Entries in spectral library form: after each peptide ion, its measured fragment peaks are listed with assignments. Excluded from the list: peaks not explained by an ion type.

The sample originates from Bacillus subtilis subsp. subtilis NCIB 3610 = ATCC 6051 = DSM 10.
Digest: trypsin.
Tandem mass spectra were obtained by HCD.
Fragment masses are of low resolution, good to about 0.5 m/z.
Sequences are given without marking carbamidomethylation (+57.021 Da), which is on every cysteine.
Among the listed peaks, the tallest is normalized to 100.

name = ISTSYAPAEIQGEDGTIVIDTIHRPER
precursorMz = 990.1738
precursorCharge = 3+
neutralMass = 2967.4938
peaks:
mz = 201.1, intensity = 14, ion = b(2);
mz = 284.2, intensity = 15, ion = b(3)-H2O;
mz = 304.1, intensity = 12, ion = y(2);
mz = 371.1, intensity = 12, ion = b(4)-H2O;
mz = 383.1, intensity = 11, ion = y(3)-H2O;
mz = 401.2, intensity = 21, ion = y(3);
mz = 402.2, intensity = 6, ion = y(3) M+1;
mz = 454.8, intensity = 19, ion = y(7)++;
mz = 754.3, intensity = 100, ion = y(13)++;
mz = 904.9, intensity = 44, ion = y(16)++;
mz = 908.5, intensity = 37, ion = y(7);
mz = 909.5, intensity = 20, ion = y(7) M+1;
mz = 1165.6, intensity = 50, ion = y(21)-NH3++
END
Match probability: 99%

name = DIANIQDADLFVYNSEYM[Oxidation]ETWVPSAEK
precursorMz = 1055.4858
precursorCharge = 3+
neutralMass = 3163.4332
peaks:
mz = 201.1, intensity = 16, ion = a(2);
mz = 229.0, intensity = 15, ion = b(2);
mz = 258.1, intensity = 6, ion = y(2)-H2O;
mz = 276.2, intensity = 7, ion = y(2);
mz = 300.2, intensity = 7, ion = b(3);
mz = 347.2, intensity = 7, ion = y(3);
mz = 414.2, intensity = 14, ion = b(4);
mz = 415.3, intensity = 5, ion = b(4) M+1;
mz = 434.2, intensity = 7, ion = y(4);
mz = 513.1, intensity = 9, ion = y(5)-H2O;
mz = 527.2, intensity = 12, ion = b(5);
mz = 528.2, intensity = 3, ion = b(5) M+1;
mz = 531.2, intensity = 100, ion = y(5);
mz = 532.2, intensity = 27, ion = y(5) M+1;
mz = 630.3, intensity = 15, ion = y(6);
mz = 631.3, intensity = 6, ion = y(6) M+1;
mz = 655.4, intensity = 3, ion = b(6);
mz = 956.3, intensity = 3, ion = b(9);
mz = 1046.5, intensity = 9, ion = y(9);
mz = 1047.4, intensity = 4, ion = y(9) M+1;
mz = 1069.5, intensity = 4, ion = b(10);
mz = 1193.5, intensity = 5, ion = y(10)
END
Match probability: 99%

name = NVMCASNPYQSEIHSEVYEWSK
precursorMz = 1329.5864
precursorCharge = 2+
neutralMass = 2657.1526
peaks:
mz = 214.2, intensity = 93, ion = b(2);
mz = 234.2, intensity = 60, ion = y(2);
mz = 317.2, intensity = 9, ion = a(3);
mz = 345.1, intensity = 65, ion = b(3);
mz = 420.2, intensity = 100, ion = y(3);
mz = 421.1, intensity = 26, ion = y(3) M+1;
mz = 477.0, intensity = 18, ion = a(4);
mz = 488.1, intensity = 12, ion = b(4)-NH3;
mz = 505.1, intensity = 38, ion = b(4);
mz = 548.2, intensity = 19, ion = a(5);
mz = 549.2, intensity = 48, ion = y(4);
mz = 550.1, intensity = 19, ion = y(4) M+1;
mz = 559.1, intensity = 21, ion = b(5)-NH3;
mz = 576.1, intensity = 36, ion = b(5);
mz = 577.0, intensity = 18, ion = b(5) M+1;
mz = 645.1, intensity = 17, ion = b(6)-H2O;
mz = 646.2, intensity = 20, ion = b(6)-NH3;
mz = 663.1, intensity = 37, ion = b(6);
mz = 664.2, intensity = 14, ion = b(6) M+1;
mz = 712.2, intensity = 61, ion = y(5);
mz = 713.3, intensity = 24, ion = y(5) M+1;
mz = 759.2, intensity = 27, ion = b(7)-H2O;
mz = 777.3, intensity = 15, ion = b(7);
mz = 811.2, intensity = 19, ion = y(6);
mz = 856.3, intensity = 9, ion = b(8)-H2O;
mz = 874.4, intensity = 9, ion = b(8);
mz = 940.4, intensity = 18, ion = y(7);
mz = 1027.4, intensity = 51, ion = y(8);
mz = 1164.6, intensity = 54, ion = y(9)
END
Match probability: 99%